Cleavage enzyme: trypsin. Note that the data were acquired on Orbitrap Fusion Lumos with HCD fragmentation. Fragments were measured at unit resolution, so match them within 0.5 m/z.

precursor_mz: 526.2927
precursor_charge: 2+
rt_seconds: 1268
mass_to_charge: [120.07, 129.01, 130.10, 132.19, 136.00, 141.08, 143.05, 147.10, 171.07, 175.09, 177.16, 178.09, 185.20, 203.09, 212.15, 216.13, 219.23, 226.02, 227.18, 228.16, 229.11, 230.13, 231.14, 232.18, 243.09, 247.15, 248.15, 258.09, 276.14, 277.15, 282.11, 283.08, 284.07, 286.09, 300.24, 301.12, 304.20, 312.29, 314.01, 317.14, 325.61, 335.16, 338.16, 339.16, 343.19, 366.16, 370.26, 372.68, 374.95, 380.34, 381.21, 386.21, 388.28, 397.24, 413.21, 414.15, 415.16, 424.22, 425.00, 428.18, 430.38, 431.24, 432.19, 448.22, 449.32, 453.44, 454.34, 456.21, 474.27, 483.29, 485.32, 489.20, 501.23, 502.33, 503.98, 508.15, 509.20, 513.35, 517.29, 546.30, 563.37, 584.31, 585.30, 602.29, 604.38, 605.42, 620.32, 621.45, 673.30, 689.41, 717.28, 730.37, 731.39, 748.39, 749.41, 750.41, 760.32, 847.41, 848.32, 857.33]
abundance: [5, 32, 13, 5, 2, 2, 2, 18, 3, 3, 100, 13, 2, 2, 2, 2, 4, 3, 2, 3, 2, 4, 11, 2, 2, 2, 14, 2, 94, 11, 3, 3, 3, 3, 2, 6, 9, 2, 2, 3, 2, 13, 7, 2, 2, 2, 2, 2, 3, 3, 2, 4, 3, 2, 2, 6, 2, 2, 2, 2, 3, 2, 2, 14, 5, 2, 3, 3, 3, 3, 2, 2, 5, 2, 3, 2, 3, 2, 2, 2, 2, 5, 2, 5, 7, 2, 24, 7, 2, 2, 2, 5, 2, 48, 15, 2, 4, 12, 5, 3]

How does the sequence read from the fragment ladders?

Taking the precursor at m/z 526.2927 with its charge of 2+, we get a neutral mass of 1050.571 Da.

y ions in order from the C-terminus, measured from water plus a proton (19.018):
y1 147.10: +128.08 = K/Q
y2 248.15: +101.05 = T
y3 335.16: +87.01 = S
y4 448.22: +113.06 = L/I
y5 563.37: +115.15 = D
y6 620.32: +56.95 = G
y7 748.39: +128.07 = K/Q
y8 847.41: +99.02 = V
Mass difference, last y ion to MH+: 204.17 = F with the terminal +57.02

b series | from N-terminus | start H+ (1.007):
b2 304.20: +303.19 = a gap, perhaps F + R, or M(+15.99) + R
b? 604.38: +300.18 = a gap, perhaps H + Y, or N + W

matched_peptide = [Carbamidomethyl]-FVKGDISTK; calculated_mass = 1050.571 Da. The steps do not tell L from I or K from Q, so the letters chosen there are not shown by the ladders.

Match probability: 0.85
Fragment ions:
immonium F	120.07
y1-H2O	129.01
y1	147.10
a1	177.16
y2-H2O	230.13
y2-NH3	231.14
y2	248.15
a2	276.14
b2-H2O	286.09
b2	304.20
y3-H2O	317.14
y3	335.16
b3-H2O	414.15
y4	448.22
y4 isotope	449.32
y5	563.37
y6-H2O	602.29
b5	604.38
b5 isotope	605.42
y6	620.32
y6 isotope	621.45
y7-H2O	730.37
y7	748.39
y7 isotope	749.41
y8	847.41
y8 isotope	848.32